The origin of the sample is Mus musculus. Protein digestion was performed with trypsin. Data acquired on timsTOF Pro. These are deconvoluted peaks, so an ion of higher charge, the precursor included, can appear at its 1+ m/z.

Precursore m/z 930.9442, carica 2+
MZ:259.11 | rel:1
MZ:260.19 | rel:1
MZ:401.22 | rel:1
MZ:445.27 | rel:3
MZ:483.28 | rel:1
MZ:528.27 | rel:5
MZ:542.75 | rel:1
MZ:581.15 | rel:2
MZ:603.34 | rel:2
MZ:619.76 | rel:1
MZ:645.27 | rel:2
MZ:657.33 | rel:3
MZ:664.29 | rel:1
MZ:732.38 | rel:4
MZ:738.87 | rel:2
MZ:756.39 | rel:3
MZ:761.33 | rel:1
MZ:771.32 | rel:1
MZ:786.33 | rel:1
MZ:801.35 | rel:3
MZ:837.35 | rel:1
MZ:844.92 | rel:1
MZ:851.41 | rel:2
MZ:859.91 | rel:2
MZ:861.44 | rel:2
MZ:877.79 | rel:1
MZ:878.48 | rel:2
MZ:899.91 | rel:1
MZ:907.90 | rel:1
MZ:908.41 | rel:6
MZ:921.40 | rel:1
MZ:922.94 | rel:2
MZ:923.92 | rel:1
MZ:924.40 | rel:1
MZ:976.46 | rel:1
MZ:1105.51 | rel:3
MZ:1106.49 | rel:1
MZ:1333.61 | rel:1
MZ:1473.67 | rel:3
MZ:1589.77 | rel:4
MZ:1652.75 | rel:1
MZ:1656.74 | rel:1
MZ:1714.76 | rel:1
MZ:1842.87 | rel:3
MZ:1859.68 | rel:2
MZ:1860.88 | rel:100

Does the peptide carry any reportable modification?
No, none to report.

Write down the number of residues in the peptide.
The peptide has 17 residues.

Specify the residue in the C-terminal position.
It is lysine (K).

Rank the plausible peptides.
#1 AAEKQEVEDEESAGQLK [0.99]

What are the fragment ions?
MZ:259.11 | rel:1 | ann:unknown
MZ:260.19 | rel:1 | ann:y2
MZ:401.22 | rel:1 | ann:unknown
MZ:445.27 | rel:3 | ann:y4
MZ:483.28 | rel:1 | ann:unknown
MZ:528.27 | rel:5 | ann:b5
MZ:542.75 | rel:1 | ann:unknown
MZ:581.15 | rel:2 | ann:unknown
MZ:603.34 | rel:2 | ann:y6
MZ:619.76 | rel:1 | ann:unknown
MZ:645.27 | rel:2 | ann:unknown
MZ:657.33 | rel:3 | ann:b6
MZ:664.29 | rel:1 | ann:b12-H2O²⁺
MZ:732.38 | rel:4 | ann:y7
MZ:738.87 | rel:2 | ann:unknown
MZ:756.39 | rel:3 | ann:b7
MZ:761.33 | rel:1 | ann:unknown
MZ:771.32 | rel:1 | ann:unknown
MZ:786.33 | rel:1 | ann:unknown
MZ:801.35 | rel:3 | ann:b15²⁺
MZ:837.35 | rel:1 | ann:unknown
MZ:844.92 | rel:1 | ann:unknown
MZ:851.41 | rel:2 | ann:y15-NH3²⁺
MZ:859.91 | rel:2 | ann:y15²⁺
MZ:861.44 | rel:2 | ann:y8
MZ:877.79 | rel:1 | ann:unknown
MZ:878.48 | rel:2 | ann:unknown
MZ:899.91 | rel:1 | ann:unknown
MZ:907.90 | rel:1 | ann:unknown
MZ:908.41 | rel:6 | ann:unknown
MZ:921.40 | rel:1 | ann:unknown
MZ:922.94 | rel:2 | ann:unknown
MZ:923.92 | rel:1 | ann:unknown
MZ:924.40 | rel:1 | ann:unknown
MZ:976.46 | rel:1 | ann:y9
MZ:1105.51 | rel:3 | ann:y10
MZ:1106.49 | rel:1 | ann:unknown
MZ:1333.61 | rel:1 | ann:y12
MZ:1473.67 | rel:3 | ann:unknown
MZ:1589.77 | rel:4 | ann:y14
MZ:1652.75 | rel:1 | ann:unknown
MZ:1656.74 | rel:1 | ann:unknown
MZ:1714.76 | rel:1 | ann:b16
MZ:1842.87 | rel:3 | ann:unknown
MZ:1859.68 | rel:2 | ann:unknown
MZ:1860.88 | rel:100 | ann:p

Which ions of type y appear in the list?
y2, y4, y6, y7, y8, y9, y10, y12, y14 and y15.

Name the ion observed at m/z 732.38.
That's y7 at m/z 732.38, in other words the last 7 residues (ESAGQLK), charge 1+.

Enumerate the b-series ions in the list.
b5, b6, b7, b15 and b16.

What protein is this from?
Nesprin-2 (Syne2, Q6ZWQ0), residues 710 to 726.